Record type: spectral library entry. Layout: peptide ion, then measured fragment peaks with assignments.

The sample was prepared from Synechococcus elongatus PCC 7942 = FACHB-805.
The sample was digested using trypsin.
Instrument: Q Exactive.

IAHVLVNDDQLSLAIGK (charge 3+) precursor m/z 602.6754
101.0714 27 Q immonium
110.0716 49 H immonium
120.0809 30
129.1023 48 y(1)-18
130.0864 22 y(1)-17
136.0757 100
141.1021 11
142.1225 10
143.1178 9
147.1128 25 y(1)
157.1336 20 a(2)
159.0765 19
169.0970 19
173.1283 20
175.1189 17
183.1126 9
185.1284 13 b(2)
185.1646 14
186.1240 15 y(2)-18
187.0713 20
187.1076 15 y(2)-17
187.1442 14
197.1282 10
201.1232 32
204.1342 91 y(2)
207.1127 40
209.1030 10
213.0867 12
213.1593 11
215.1390 11
230.0768 20
231.0612 10
234.1452 17
235.1076 45
237.1337 12
242.1498 11 AIG internal
244.0928 29
272.1600 40 SLA internal
286.1393 44
296.1970 12
317.2183 39 y(3)
319.1610 10
322.1872 65 b(3)
329.1816 10 QLS internal
385.2443 15 LSLA internal
388.2551 32 y(4)
393.2604 14 a(4)
418.2286 12
421.2554 63 b(4)
501.3380 10 y(5)
506.3444 11 a(5)
520.3226 9
532.3347 10
534.3399 47 b(5)
577.3076 10
588.3710 55 y(6)
617.3784 12
633.4081 28 b(6)
701.4546 25 y(7)
751.3959 11
845.5093 18
853.4573 15
924.4882 11
969.4971 10
Posterior probability: 0.99

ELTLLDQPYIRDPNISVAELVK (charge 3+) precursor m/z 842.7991
101.0713 9 Q immonium
102.0552 12 a(1)
120.0809 6
129.0660 8
129.1023 16 y(1)-18
130.0862 16 y(1)-17
133.0608 8
136.0755 5 Y immonium
147.1127 25 y(1)
159.0915 5
169.1333 6
185.1647 5
187.1440 37
197.1284 26
199.1804 8 LL-28 internal
201.0869 9 AE internal
212.1025 5 PN internal
215.1389 100 a(2)
225.1231 19 b(2)-18
227.1750 5 LL internal
243.1338 38 b(2)
244.0927 10 DQ internal
246.1810 25 y(2)
298.1754 5
308.1600 19
310.2117 6 LTL-18 internal
314.1703 7 AEL internal
326.1707 52 b(3)-18
328.2226 5 LTL internal
342.2019 6 LLD internal
344.1813 26 b(3)
357.1757 7 LDQ internal
359.2651 14 y(3)
387.1865 6 SVAE internal
393.2498 12
411.2598 11
421.2440 9
439.2554 21 b(4)-18
457.2675 8 b(4)
488.3065 7 y(4)
519.7720 5
559.3459 12 y(5)
613.8273 5
645.3342 5 PYIRD internal
670.8769 5 y(12)^2
678.3517 9
733.3743 6
745.4454 8 y(7)
773.3904 6
857.4817 27 y(15)^2
912.4998 5 y(16)-18^2
912.9966 12 y(16)-17^2
921.5064 13 y(16)^2
969.5099 5
970.5117 6 y(17)-17^2
979.0200 14 y(17)^2
979.5225 24 y(17)^2 13C
1035.5635 14 y(18)^2
1069.6270 9 y(10)
1092.1006 5 y(19)^2
1142.6234 5 y(20)^2
1143.1299 9 y(20)^2 13C
1355.6930 10
1469.7582 5
Posterior probability: 0.99

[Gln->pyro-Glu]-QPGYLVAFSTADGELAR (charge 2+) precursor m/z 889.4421
120.0810 11 F immonium
136.0756 50 Y immonium
173.0919 14 TA internal
175.1191 22 y(1)
193.0971 90
209.0920 10 b(2)
312.1545 11
359.2396 15 y(3)
401.1815 100 a(4)
429.1768 79 b(4)
514.2647 15 a(5)
542.2606 39 b(5)
545.3038 54 y(5)
919.4493 29 y(9)
1066.5145 27 y(10)
1137.5515 65 y(11)
1236.6151 25 y(12)
Posterior probability: 0.99

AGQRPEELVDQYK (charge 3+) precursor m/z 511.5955
101.0713 100 a(2)
102.0553 32 E immonium
110.0715 26
112.0871 9 R-17 immonium
120.0809 31
129.0659 50 b(2)
129.1023 50 y(1)-18
130.0864 40 y(1)-17
133.0607 23
136.0756 72 Y immonium
143.1179 25
147.1127 53 y(1)
166.0860 9
171.1127 12
173.0918 8
175.1187 21
185.1647 14 LV-28 internal
186.0876 13 GQ internal
199.1076 9 PE-28 internal
213.1596 10 LV internal
215.1027 15 VD internal
227.1024 18 PE internal
244.0927 51 DQ internal
254.1609 8 RP internal
256.1289 25
268.1402 12
274.1185 9
274.1394 9
292.1647 8 y(2)-18
304.1613 32
310.1758 69 y(2)
342.1876 12 GQR internal
343.1612 23 VDQ internal
356.1444 11 PEE internal
384.6847 11 b(7)^2
413.2258 21 b(4)
420.2241 25 y(3)-18
421.2068 42 y(3)-17
438.2346 23 y(3)
536.2332 8 y(4)-17
553.2613 73 y(4)
568.2829 11
611.3242 12 a(6)
639.3213 35 b(6)
640.3140 16
652.3300 44 y(5)
660.3430 10
694.3469 8 y(11)-17^2
697.3246 24
702.8563 8 y(11)^2
731.3698 34 y(12)^2
740.3678 37 a(7)
751.3361 9 b(7)-17
753.3857 9
765.4127 20 y(6)
768.3622 76 b(7)
810.4113 12
853.4507 16 a(8)
881.4441 23 b(8)
909.4725 10
938.4215 15
967.4781 10
1024.5050 27
1152.5565 11
Posterior probability: 0.99

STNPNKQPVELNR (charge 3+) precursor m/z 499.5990
101.0714 7 Q immonium
116.0708 50
129.1023 32
143.0813 25
147.1127 7
158.0923 5 y(1)-17
161.0919 29 a(2)
167.0812 7
169.1334 23 PV-28 internal
171.0763 26 b(2)-18
175.1188 26 y(1)
183.1488 5
184.1080 11 NP-28 internal
189.0868 25 b(2)
195.0763 10
197.1282 11 PV internal
205.0966 5
209.0920 9
211.1436 5
212.1028 30 NP internal
218.1498 9
222.1236 6
225.1343 4
226.0820 5
226.1185 7 QP internal
229.1289 4
243.1449 10 NK internal
255.1085 7
272.1348 13 y(2)-17
282.1805 5
285.1187 6 b(3)-18
289.1616 9 y(2)
292.0925 8
309.1187 6
322.1864 4
323.1705 7
326.1697 7 PVE internal
340.1972 18 PNK internal
357.2238 7
364.2078 8 y(6)^2
371.2024 4 NKQ internal
402.2455 22 y(3)
450.2452 6
451.2282 6
468.2558 19 PNKQ internal
491.2446 4
513.2782 7 y(4)-18
531.2881 71 y(4)
565.2709 5
582.2962 5
589.3173 6 y(10)-17^2
597.8309 6 y(10)^2
630.3561 19 y(5)
642.3181 5 b(6)
661.3509 10
710.3801 5 y(6)-17
727.4085 100 y(6)
752.3676 7 b(7)-18
770.3770 11 b(7)
774.4359 8
838.4407 15 y(7)-17
855.4668 17 y(7)
871.4881 13
983.5587 10 y(8)
Posterior probability: 0.99